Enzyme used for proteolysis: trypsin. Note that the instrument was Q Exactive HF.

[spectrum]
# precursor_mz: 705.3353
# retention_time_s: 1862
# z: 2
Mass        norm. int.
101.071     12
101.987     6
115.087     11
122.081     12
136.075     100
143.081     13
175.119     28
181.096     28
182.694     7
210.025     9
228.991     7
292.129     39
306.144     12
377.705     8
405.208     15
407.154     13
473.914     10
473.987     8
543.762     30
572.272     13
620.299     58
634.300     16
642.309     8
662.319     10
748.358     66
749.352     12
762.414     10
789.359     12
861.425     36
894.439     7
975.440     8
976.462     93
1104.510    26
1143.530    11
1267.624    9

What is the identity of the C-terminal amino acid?
Arginine, i.e. R.

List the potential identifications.
AAYQDLQSQTER (99%)

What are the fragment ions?
136.08 = imm Y | 976.46 = y8 | 748.36 = y6 | 620.30 = y5 | 292.13 = YQ internal | 543.76 = y9-H2O^2+ | 175.12 = y1 | 634.30 = y10^2+ | 405.21 = y3 | 407.15 = YQD internal | 143.08 = b2 | 101.07 = imm Q | 306.14 = b3 | 115.09 = a2 | 662.32 = b6

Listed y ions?
y1, y3, y5, y6, y8 and y10.